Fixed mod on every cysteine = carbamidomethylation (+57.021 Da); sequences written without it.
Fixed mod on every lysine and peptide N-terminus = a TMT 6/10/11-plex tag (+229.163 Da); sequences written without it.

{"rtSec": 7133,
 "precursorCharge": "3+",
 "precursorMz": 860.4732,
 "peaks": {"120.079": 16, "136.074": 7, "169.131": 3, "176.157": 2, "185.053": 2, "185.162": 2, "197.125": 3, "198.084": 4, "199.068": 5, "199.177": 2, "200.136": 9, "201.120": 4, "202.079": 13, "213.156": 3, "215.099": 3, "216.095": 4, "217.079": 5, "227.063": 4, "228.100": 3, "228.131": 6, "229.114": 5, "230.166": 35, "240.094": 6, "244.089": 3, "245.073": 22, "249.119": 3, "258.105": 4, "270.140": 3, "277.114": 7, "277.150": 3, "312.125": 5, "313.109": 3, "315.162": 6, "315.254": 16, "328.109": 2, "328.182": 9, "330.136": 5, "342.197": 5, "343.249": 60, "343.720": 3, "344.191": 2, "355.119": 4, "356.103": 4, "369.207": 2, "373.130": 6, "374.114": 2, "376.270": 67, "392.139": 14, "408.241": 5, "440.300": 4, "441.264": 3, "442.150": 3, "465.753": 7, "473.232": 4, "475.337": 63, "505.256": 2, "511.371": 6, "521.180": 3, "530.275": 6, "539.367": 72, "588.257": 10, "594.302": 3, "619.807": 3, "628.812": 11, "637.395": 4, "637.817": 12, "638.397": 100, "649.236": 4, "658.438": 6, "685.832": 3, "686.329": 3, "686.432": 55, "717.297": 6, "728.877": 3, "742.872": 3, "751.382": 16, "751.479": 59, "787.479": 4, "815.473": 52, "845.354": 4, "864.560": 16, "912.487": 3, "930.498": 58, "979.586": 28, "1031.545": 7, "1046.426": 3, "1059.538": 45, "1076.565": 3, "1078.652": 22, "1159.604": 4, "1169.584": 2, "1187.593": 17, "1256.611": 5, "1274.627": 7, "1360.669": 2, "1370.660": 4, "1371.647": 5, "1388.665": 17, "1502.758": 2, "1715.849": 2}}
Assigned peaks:
Imm-F: 120.08
Imm-Y: 136.07
int(PV-CO): 169.13
int(IV-CO): 185.16
int(PV): 197.13
int(QS-H2O): 198.08
int(NI-CO): 200.14
int(DI-CO): 201.12
int(SN): 202.08
int(IV): 213.16
int(VD): 215.10
int(QS): 216.10
int(ED-CO): 217.08
int(ED-H2O): 227.06
int(NI): 228.13
int(DI): 229.11
cleaved tag: 230.17
int(EQ-H2O): 240.09
int(ED): 245.07
int(FE-CO): 249.12
int(EQ): 258.11
int(FE): 277.11
int(LY): 277.15
int(QSN-H2O): 312.13
int(SNI): 315.16
a1: 315.25
int(IVD): 328.18
int(QSN): 330.14
int(DIL): 342.20
b1: 343.25
int(PVF): 344.19
int(DEQ-H2O): 355.12
int(EDE-H2O): 356.10
int(DEQ): 373.13
int(EDE): 374.11
y1: 376.27
int(FED): 392.14
b2: 440.30
int(IVDI): 441.26
int(PVFE): 473.23
y2: 475.34
int(DILY): 505.26
a3: 511.37
int(FEDE): 521.18
b3: 539.37
int(PVFED): 588.26
y3: 638.40
a4: 658.44
b4: 686.43
int(PVFEDE): 717.30
y4: 751.48
a5: 787.48
b5: 815.47
y5: 864.56
b6-H2O: 912.49
b6: 930.50
y6: 979.59
a7: 1031.55
b7: 1059.54
y7: 1078.65
a8: 1159.60
b8-H2O: 1169.58
b8: 1187.59
b9-H2O: 1256.61
b9: 1274.63
a10: 1360.67
b10-H2O: 1370.66
b10-NH3: 1371.65
b10: 1388.67
b13: 1715.85
Peptide call: IPVFEDEQSNIVDILYVK, probability 0.99
Modifications: only the fixed ones
Precursor error: -12.5 ppm
Matched intensity: 89%
Protein: Metal transporter CNNM4 (Cnnm4, Q69ZF7)
Taxon: Mus musculus
Neutral mass: 2578.398 Da
Order not fixed by the main ion series: none

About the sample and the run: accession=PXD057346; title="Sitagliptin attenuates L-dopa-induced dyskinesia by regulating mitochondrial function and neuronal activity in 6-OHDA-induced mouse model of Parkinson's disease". Derived from Mus musculus. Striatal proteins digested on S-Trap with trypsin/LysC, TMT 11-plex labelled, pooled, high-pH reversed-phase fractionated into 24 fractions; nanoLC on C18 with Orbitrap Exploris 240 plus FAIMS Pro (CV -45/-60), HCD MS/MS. Recorded for this sample: run type: fraction series; material: striatum; mixed conditions: vehicle + L-dopa and sitagliptin + L-dopa; fraction: fraction 09. Proteolysis was carried out with trypsin. The measurements used Orbitrap Exploris 240 as the mass spectrometer and HCD for fragmentation.